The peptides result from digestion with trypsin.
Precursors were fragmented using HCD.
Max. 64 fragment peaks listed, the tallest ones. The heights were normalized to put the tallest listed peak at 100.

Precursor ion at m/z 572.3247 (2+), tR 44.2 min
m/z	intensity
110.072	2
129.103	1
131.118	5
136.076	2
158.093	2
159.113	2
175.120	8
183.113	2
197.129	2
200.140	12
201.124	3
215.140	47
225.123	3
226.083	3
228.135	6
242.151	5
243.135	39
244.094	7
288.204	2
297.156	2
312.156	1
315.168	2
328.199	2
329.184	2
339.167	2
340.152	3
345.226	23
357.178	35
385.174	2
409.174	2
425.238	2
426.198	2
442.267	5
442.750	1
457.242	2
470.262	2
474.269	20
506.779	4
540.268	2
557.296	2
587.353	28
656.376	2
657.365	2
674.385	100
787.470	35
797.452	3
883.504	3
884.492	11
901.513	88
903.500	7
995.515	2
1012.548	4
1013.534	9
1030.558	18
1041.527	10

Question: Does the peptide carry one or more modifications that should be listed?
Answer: Yes. Reportable: deamidation on Q2.

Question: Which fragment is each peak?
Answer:
175.120 → y1 +R
288.204 → y2 +L
345.226 → y3 +G
474.269 → y4 +E
587.353 → y5 +L
674.385 → y6 +S
787.470 → y7 +L
901.513 → y8 +N
1030.558 → y9 +Q(deam)
243.135 → b2 +LQ(deam)
357.178 → b3 +N
470.262 → b4 +L
557.296 → b5 +S
158.093 → y1-NH3
328.199 → y3-NH3
457.242 → y4-NH3
656.376 → y6-H2O
657.365 → y6-NH3
883.504 → y8-H2O
884.492 → y8-NH3
442.750 → y8-NH3 2+
1012.548 → y9-H2O
1013.534 → y9-NH3
506.779 → y9-H2O 2+
225.123 → b2-H2O
339.167 → b3-H2O
340.152 → b3-NH3
540.268 → b5-NH3
215.140 → a2
329.184 → a3
442.267 → a4
183.113 → LS-H2O internal
200.140 → NL-CO internal
201.124 → LS internal
228.135 → NL internal
244.094 → Q(deam)N internal
297.156 → NLS-H2O internal
315.168 → NLS internal

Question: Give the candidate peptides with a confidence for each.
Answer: LQ(deam)NLSLEGLR
Confidence in the match: 99%
Not ruled out: n/a

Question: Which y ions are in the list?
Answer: y1, y2, y3, y4, y5, y6, y7, y8 and y9.

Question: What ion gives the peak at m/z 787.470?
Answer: m/z 787.470 is labelled y7, which refers to the last 7 residues (LSLEGLR), charge 1+.

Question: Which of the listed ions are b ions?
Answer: b2, b3, b4 and b5.

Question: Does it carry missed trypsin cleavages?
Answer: None.